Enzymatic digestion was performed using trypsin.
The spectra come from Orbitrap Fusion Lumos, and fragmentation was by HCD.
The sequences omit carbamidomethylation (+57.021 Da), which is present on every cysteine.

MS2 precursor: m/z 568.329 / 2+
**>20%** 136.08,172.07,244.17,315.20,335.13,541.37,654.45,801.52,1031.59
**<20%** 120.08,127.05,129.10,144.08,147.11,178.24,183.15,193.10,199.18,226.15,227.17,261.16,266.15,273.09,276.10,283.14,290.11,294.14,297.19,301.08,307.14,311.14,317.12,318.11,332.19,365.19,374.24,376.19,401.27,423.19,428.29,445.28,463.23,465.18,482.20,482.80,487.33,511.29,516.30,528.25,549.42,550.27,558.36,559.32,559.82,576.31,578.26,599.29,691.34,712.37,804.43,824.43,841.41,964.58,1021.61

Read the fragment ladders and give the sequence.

The uncharged mass of the precursor at m/z 568.329 (2+) is 1134.643 Da.

Starting from water plus a proton (19.018), the y series reads from the C-terminus:
y1 147.11: +128.09 = K
y2 244.17: +97.06 = P
y3 315.20: +71.03 = A
y4 428.29: +113.09 = L/I
y5 541.37: +113.08 = L/I
y6 654.45: +113.08 = L/I
y7 801.52: +147.07 = F
y8 964.58: +163.06 = Y
y9 1021.61: +57.03 = G
The whole peptide (MH+) lies 114.04 above the last y ion, matching N

b ladder, starting at 1.007 for a proton, read from the N-terminus:
b2 172.07: +171.06 = a gap, perhaps G + N
b3 335.13: +163.06 = Y
b4 482.20: +147.07 = F

It matches NGYFLLLAPK, which is 1134.644 Da by calculation. The ladders do not distinguish L from I.

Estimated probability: 99%
Peaks accounted for: y7 801.52, b3 335.13, immonium Y 136.08, y6 654.45, y2 244.17, b2 172.07, y5 541.37, y3 315.20, y8 964.58, immonium F 120.08, y4 428.29, a2 144.08, y9 1021.61, b3-NH3 318.11, b6-NH3 691.34, precursor-H2O(2+) M+1 559.82, y1 147.11, precursor-H2O(2+) 559.32, FLL internal 374.24, b4-NH3 465.18, y2-H2O 226.15, b3-H2O 317.12, y1-H2O 129.10, b4 482.20, b5-NH3 578.26, a3 307.14, FLLL internal 487.33, YF-CO internal 283.14, YF internal 311.14, LL internal 227.17, FL internal 261.16, b7-NH3 804.43, LL-CO internal 199.18, y7(2+) 401.27, y3-H2O 297.19, y8(2+) 482.80